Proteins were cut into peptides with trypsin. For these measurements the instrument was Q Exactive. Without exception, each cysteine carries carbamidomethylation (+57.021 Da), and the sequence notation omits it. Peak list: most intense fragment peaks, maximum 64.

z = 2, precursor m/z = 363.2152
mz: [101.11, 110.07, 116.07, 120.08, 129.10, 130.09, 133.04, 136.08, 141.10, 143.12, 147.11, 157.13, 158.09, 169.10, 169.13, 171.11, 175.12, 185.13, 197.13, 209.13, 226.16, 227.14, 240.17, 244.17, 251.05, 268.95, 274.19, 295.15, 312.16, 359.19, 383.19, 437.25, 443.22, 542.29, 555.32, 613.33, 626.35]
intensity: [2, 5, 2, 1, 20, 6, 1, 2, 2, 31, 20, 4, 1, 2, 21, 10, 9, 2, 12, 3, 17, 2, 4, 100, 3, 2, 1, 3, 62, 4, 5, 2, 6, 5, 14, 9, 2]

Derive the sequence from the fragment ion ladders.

The precursor ion at m/z 363.2152 carries charge 2+, so its neutral mass is 724.416 Da.

From a start of water plus a proton (19.018), the y ions read from the C-terminal end:
y1 147.11: +128.09 = K
y2 244.17: +97.06 = P
y3 359.19: +115.02 = D
y5 555.32: +196.13 = a gap (could be P + V, in either order)
y6 626.35: +71.03 = A
Step from the final y ion to the whole peptide (MH+): 99.07 = V

From these steps alone: VA[196.13]DPK.

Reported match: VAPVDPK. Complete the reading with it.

PV weighs 196.121, for the gap of 196.13.
The whole peptide comes to 724.412 Da, against 724.416 measured.

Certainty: very high
Labelled peaks: 244.17 [y(2)+], 312.16 [internal PVD], 143.12 [a(2)+], 169.13 [internal PV-CO], 129.10 [y(1)-H2O+], 147.11 [y(1)+], 226.16 [y(2)-H2O+], 555.32 [y(5)+], 197.13 [internal PV], 171.11 [b(2)+], 130.09 [y(1)-NH3+], 383.19 [internal APVD], 240.17 [a(3)+], 359.19 [y(3)+], 101.11 [imm. K], 626.35 [y(6)+], 227.14 [y(2)-NH3+], 169.10 [internal AP], 141.10 [internal AP-CO]